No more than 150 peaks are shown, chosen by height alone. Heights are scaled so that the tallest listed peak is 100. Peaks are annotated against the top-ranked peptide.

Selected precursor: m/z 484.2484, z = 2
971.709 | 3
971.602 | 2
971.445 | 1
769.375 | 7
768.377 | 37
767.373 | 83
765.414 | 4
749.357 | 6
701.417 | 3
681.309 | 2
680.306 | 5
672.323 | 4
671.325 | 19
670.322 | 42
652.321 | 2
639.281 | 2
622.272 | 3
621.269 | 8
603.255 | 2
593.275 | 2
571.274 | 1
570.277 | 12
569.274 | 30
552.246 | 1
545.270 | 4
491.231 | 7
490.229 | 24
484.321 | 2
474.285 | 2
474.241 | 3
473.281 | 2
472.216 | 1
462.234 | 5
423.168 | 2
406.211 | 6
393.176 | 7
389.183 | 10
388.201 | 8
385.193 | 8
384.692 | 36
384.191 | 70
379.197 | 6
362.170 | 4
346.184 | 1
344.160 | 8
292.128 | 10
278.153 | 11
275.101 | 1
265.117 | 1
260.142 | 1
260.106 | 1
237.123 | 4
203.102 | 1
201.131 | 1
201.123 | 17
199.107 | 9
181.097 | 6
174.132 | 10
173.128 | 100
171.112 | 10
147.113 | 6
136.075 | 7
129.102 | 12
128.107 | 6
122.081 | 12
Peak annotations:
147.113  y1+
278.153  y2+
406.211  y3+
569.274  y4+
670.322  y5+
767.373  y6+
384.191  y6++
201.123  b2+
129.102  y1-H2O+
260.142  y2-H2O+
388.201  y3-H2O+
389.183  y3-NH3+
552.246  y4-NH3+
749.357  y6-H2O+
173.128  a2+
171.112  int PT-CO
181.097  int PT-H2O
199.107  int PT
237.123  int TY-CO
260.106  int QM
265.117  int TY
292.128  int YQ
344.160  int PTY-H2O
362.170  int PTY
393.176  int TYQ
423.168  int YQM
490.229  int PTYQ
621.269  int PTYQM
136.075  imm(Y)
174.132  a2+ isotope
384.692  y6++ isotope
385.193  y6++ 2nd isotope
491.231  int PTYQ isotope
570.277  y4+ isotope
622.272  int PTYQM isotope
671.325  y5+ isotope
672.323  y5+ 2nd isotope
768.377  y6+ isotope
769.375  y6+ 2nd isotope
Call: TVPTYQMK
Posterior probability: 0.99
PTMs: none | Calculated monoisotopic mass: 966.4845 Da | Precursor error: -2.3 ppm | Cleavages seen: 6 of 7 | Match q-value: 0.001 | Order not shown by the fragments: T1-V2

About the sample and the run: The biological material was derived from Spironucleus salmonicida. The sample: extract: native anti-HA co-immunoprecipitation eluate. The digesting enzyme was trypsin. Acquired on Orbitrap Fusion Lumos.